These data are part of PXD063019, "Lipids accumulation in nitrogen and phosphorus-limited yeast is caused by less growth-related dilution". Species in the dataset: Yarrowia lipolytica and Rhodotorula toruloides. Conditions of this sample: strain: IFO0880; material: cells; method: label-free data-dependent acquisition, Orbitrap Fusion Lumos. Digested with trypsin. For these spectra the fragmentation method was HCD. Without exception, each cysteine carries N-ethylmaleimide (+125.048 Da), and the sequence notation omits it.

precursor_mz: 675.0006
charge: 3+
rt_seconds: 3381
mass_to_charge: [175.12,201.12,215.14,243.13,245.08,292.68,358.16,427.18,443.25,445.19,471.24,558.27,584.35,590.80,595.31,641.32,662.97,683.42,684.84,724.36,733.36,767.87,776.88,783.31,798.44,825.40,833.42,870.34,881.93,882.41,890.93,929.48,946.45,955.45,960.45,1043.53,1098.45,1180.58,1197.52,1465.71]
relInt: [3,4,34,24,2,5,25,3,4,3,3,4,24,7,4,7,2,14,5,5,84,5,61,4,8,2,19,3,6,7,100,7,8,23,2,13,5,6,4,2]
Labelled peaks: 175.12 y1 +R, 584.35 y5, 292.68 y5(2+), 683.42 y6 +V, 798.44 y7 +D, 929.48 y8 +M, 1043.53 y9 +N, 1180.58 y10 +H, 590.80 y10(2+), 641.32 y11(2+) +T, 684.84 y12(2+) +S, 1465.71 y13 +P, 733.36 y13(2+), 776.88 y14(2+) +S, 833.42 y15(2+) +L, 890.93 y16(2+) +D, 955.45 y17(2+) +E, 243.13 b2 +LE, 358.16 b3 +D, 471.24 b4 +L, 558.27 b5 +S, 767.87 y14-H2O(2+), 881.93 y16-H2O(2+), 946.45 y17-H2O(2+), 724.36 b7-H2O, 825.40 b8-H2O, 215.14 a2, 443.25 a4, 201.12 int. LS, 245.08 int. ED, 445.19 int. EDLS
Ranked matches:
#1 LEDLSPSTHNMDVPNVVR (confidence 0.99)
Calculated monoisotopic mass: 2021.9840 Da
Precursor mass error: -2.0 ppm
Matched intensity: 94%
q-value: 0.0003
Neutral mass: 2021.980 Da
Order not shown by the fragments: P14-V17